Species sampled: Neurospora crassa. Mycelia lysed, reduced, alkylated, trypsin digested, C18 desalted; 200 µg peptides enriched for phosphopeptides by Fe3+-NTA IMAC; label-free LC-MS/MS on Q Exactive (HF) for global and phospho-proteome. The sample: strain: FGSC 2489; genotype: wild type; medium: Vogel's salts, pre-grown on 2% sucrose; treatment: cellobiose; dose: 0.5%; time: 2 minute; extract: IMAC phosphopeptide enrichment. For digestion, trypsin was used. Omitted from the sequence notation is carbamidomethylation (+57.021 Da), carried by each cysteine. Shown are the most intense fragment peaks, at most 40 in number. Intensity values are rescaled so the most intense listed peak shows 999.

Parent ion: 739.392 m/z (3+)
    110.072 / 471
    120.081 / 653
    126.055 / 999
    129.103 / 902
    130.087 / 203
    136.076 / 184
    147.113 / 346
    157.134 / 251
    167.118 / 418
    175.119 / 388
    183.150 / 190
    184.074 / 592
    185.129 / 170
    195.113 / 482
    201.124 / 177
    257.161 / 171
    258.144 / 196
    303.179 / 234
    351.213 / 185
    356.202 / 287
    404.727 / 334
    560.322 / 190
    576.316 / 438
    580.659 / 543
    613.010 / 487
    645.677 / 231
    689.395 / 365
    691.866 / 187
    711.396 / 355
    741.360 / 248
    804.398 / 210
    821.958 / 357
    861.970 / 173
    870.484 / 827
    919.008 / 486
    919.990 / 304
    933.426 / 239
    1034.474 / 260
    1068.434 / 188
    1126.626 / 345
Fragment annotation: 129.103: y1-H2O, 870.484: y16-H3PO4^2+, 120.081: imm F, 919.008: y17-H3PO4^2+, 576.316: y5, 167.118: b2-H2O, 689.395: y6, 821.958: y15-H3PO4^2+, 147.113: y1, 1126.626: y10, 157.134: a2, 130.087: y1-NH3, 258.144: y2-NH3, 351.213: PPR internal, 257.161: y2-H2O, 185.129: b2
Sequence: LAPPPPRPPS(ph)PPKDLPGFQK
Assignment confidence: 0.90
Runners-up: none close
PTMs: phosphorylation on S10; Chemical formula: C101H159N26O28P; Calculated mass: 2215.1555 Da; Explained intensity: 44%; Bonds covered: 5 of 19; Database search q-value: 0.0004; Protein: Uncharacterized protein (NCU09030, Q7S2U5); Protein positions: 805-824; Organism: Neurospora crassa